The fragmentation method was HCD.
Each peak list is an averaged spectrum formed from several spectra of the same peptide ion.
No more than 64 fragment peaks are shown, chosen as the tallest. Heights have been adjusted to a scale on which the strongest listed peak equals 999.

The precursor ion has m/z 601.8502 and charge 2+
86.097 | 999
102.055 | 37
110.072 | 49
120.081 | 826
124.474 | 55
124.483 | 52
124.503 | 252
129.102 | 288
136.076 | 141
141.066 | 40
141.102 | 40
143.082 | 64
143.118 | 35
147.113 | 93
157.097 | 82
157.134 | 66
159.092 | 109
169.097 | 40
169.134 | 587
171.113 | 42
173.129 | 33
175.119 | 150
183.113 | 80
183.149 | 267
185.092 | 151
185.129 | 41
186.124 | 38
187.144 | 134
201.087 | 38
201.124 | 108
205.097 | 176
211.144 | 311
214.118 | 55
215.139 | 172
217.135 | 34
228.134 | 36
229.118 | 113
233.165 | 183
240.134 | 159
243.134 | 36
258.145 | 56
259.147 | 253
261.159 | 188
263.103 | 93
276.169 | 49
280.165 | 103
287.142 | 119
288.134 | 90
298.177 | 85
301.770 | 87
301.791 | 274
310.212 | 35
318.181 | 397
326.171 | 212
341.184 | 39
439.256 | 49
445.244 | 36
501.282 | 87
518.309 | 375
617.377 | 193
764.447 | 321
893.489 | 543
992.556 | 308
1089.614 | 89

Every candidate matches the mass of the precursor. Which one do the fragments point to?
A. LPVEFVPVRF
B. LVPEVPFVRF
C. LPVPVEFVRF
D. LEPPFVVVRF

Select A (LPVEFVPVRF). Compare the matched b and y ions: 9 for A, 5 for B, 5 for C and 3 for D.

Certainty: confident
Marked peaks:
m/z 86.10: imm(L/I)
m/z 102.06: imm(E)
m/z 120.08: imm(F)
m/z 183.15: a2
m/z 201.12: int(VE-CO)
m/z 211.14: b2
m/z 229.12: int(VE)
m/z 310.21: b3
m/z 326.17: int(PVE)
m/z 439.26: b4
m/z 501.28: y4-NH3
m/z 518.31: y4
m/z 617.38: y5
m/z 764.45: y6
m/z 893.49: y7
m/z 992.56: y8
m/z 1089.61: y9